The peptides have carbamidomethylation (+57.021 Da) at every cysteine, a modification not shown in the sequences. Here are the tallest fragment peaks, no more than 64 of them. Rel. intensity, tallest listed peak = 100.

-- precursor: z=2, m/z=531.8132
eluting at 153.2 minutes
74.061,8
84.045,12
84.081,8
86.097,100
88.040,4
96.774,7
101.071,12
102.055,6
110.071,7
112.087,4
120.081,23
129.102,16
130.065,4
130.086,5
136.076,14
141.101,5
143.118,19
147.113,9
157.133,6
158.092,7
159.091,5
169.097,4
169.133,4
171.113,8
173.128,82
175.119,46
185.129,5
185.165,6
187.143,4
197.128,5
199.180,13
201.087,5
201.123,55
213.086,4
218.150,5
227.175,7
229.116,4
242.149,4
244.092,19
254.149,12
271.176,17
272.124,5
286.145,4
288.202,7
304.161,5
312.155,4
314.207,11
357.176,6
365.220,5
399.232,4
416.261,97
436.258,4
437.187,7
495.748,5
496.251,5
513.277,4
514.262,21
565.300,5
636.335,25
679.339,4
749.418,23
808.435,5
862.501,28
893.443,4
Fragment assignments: 147.113 y1; 636.335 y5; 749.418 y6; 862.501 y7; 201.123 b2; 314.207 b3; 129.102 y1-H2O; 130.086 y1-NH3; 173.128 a2; 199.180 int(IL-CO); 227.175 int(IL); 244.092 int(DQ); 84.045 immonium Q-NH3; 84.081 immonium K-NH3; 86.097 immonium L/I; 88.040 immonium D; 101.071 immonium Q; 120.081 immonium F
Candidate sequences:
1. SILIFDQVK 95%
Precursor mass error: -0.2 ppm
Explained intensity: 51%
Bonds covered: 4 of 8
Precursor neutral mass: 1061.612 Da
Specificity: one end was not made by the enzyme

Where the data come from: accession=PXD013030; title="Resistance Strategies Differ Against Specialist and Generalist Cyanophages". Experimental condition: organism: Synechococcus; treatment: cyanophage infection. The enzyme used for digestion was trypsin. The mass spectrometer used was Q Exactive, with HCD as the fragmentation method.